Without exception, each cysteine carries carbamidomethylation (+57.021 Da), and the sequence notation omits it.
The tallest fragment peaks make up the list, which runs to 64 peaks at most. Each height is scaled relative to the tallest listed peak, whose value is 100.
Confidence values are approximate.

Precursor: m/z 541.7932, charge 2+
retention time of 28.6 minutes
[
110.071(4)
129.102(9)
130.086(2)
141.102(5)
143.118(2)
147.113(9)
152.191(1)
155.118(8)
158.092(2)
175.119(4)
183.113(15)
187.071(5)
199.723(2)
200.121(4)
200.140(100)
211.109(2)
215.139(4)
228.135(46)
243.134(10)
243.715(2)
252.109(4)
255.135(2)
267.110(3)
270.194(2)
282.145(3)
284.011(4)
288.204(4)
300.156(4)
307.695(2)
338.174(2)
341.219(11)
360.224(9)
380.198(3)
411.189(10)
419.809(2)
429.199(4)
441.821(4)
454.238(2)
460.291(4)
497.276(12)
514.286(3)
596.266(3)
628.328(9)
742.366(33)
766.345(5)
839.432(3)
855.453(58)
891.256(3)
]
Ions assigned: {"110.071": "H immonium", "129.102": "y1-H2O", "130.086": "y1-NH3", "147.113": "y1", "200.140": "a2", "211.109": "b2-NH3", "228.135": "b2", "252.109": "internal HN", "341.219": "b3", "360.224": "y3", "497.276": "y4", "628.328": "y5", "742.366": "y6", "855.453": "y7"}
Rank 1: NIINMHNVK
Match probability: 99%
Lower-ranked matches: nothing close
Elemental formula: C46H79N15O13S; Mass error: +1.5 ppm; Intensity explained: 70%; Bonds covered: 6 of 8; Protein: Cyclin-dependent kinase 16 (CDK16, Q00536); Location: 256-264

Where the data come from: The sample comes from Homo sapiens. Note that fragmentation was by HCD.